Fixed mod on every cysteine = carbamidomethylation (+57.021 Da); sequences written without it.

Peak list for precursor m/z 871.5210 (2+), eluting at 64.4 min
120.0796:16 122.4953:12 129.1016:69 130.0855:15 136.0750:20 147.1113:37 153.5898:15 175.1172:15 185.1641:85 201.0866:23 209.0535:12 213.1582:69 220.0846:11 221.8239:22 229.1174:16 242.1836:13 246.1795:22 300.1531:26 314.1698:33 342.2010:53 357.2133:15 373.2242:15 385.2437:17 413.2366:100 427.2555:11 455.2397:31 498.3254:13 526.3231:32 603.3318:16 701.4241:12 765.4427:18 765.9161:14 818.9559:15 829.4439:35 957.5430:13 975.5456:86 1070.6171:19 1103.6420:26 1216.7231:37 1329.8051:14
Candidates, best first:
* LVEAIIKPFKLDEVK (99%)
Modified residues: none
Calculated mass: 1741.0390 Da
Error: -6.6 ppm
Intensity explained: 79%
Bond coverage: 9 of 14
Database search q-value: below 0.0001
Protein match: Nitrogen regulatory protein PII (glnB, A0A0K2G9Q0)
Residues: 3-17
Organism: Nitrospira moscoviensis
Annotation: 147.1113 is y1+, 246.1795 is y2+, 603.3318 is y5+, 975.5456 is y8+, 1103.6420 is y9+, 1216.7231 is y10+, 1329.8051 is y11+, 765.4427 is y13++, 213.1582 is b2+, 342.2010 is b3+, 413.2366 is b4+, 526.3231 is b5+, 129.1016 is y1-H2O+, 130.0855 is y1-NH3+, 357.2133 is y3-H2O+, 957.5430 is y8-H2O+, 185.1641 is a2+, 385.2437 is a4+, 498.3254 is a5+, 201.0866 is EA internal, 229.1174 is VE internal, 242.1836 is IK internal, 300.1531 is VEA internal, 314.1698 is EAI internal, 373.2242 is KPF internal, 427.2555 is EAII internal, 120.0796 is F immonium

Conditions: The sample analysed here came from Nitrospira moscoviensis. Experimental condition: run type: fraction series; strain: M-1; genome: NZ_CP011801.1; material: cells; medium: NOB mineral salts medium with nitrite; setting: membrane bioreactor, steady state; extract: soluble protein fraction, high pH reversed-phase fractionated; fraction: high pH fraction 6. Protein cleavage by trypsin. Run on Q Exactive.